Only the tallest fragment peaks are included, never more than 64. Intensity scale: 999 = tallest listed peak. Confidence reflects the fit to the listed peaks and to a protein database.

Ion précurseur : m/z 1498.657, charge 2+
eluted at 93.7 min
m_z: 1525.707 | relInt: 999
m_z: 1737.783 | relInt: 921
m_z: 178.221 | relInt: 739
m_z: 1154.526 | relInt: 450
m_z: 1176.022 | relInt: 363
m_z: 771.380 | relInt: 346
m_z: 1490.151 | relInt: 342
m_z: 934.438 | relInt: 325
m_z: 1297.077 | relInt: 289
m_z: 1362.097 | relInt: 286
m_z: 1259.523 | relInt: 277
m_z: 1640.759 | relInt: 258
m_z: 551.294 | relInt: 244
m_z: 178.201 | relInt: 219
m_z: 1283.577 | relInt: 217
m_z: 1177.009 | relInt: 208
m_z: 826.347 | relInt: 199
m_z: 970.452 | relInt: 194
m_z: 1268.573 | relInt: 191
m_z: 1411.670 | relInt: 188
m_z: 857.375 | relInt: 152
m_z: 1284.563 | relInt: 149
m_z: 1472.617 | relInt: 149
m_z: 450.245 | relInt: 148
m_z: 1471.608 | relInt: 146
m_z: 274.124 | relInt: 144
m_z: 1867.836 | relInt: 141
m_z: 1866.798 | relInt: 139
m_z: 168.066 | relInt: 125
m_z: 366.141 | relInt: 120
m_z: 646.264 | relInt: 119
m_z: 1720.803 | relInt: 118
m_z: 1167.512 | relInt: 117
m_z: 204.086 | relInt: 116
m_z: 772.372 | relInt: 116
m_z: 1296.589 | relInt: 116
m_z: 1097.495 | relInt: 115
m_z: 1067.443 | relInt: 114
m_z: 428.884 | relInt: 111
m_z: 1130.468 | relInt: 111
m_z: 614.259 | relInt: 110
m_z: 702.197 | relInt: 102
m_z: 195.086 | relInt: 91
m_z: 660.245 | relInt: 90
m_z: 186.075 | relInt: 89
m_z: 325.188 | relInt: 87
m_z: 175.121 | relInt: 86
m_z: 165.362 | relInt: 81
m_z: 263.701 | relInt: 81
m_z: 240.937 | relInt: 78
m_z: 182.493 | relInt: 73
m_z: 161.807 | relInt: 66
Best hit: LC[+57.0215]MGPSPNLC[+57.0215]EPN[+0.9840]NKEGYYGYTGAFR
Confidence in the match: 90%
Other possibilities: LC[+57.0215]MGPSPNLC[+57.0215]EPNN[+0.9840]KEGYYGYTGAFR [5%]
The peaks do not settle the modification site.
Modifications: carbamidomethylation on C2, carbamidomethylation on C10 and deamidation on N13; Backbone bonds with an ion: 18 of 25; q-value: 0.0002; Measured neutral mass: 2995.299 Da; Residues the ladder does not order: L1-C2, G4-S6, P7-N8, G20-Y21, G23-F25
Labelled peaks, assuming the first: 1525.707 y13 | 1737.783 y15 | 1154.526 y10 | 1176.022 y20 2+ | 771.380 y7 | 1490.151 prec-NH3 2+ | 934.438 y8 | 1362.097 y24 2+ | 1259.523 b11 | 1640.759 y14 | 551.294 y5 | 1283.577 y11 | 970.452 b9 | 1411.670 y12 | 857.375 b8 | 1472.617 b13 13C | 450.245 y4 | 1471.608 b13 | 274.124 b2 | 1866.798 y16 | 646.264 b6 | 1167.512 y20-NH3 2+ | 1296.589 y23 2+ | 1097.495 y9 | 1130.468 b10 | 614.259 int. PNLC[+57.0215]E | 325.188 int. PNL | 175.121 y1

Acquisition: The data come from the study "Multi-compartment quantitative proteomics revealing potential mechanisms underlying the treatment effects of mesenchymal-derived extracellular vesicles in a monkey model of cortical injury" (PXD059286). Material from Macaca mulatta was analysed. Sample conditions: material: depleted plasma; health: cortical injury of primary motor cortex; time: 14 days after injury (before second infusion). Protease for the digest: trypsin. The spectra come from Orbitrap Fusion Lumos, and fragmentation was by HCD.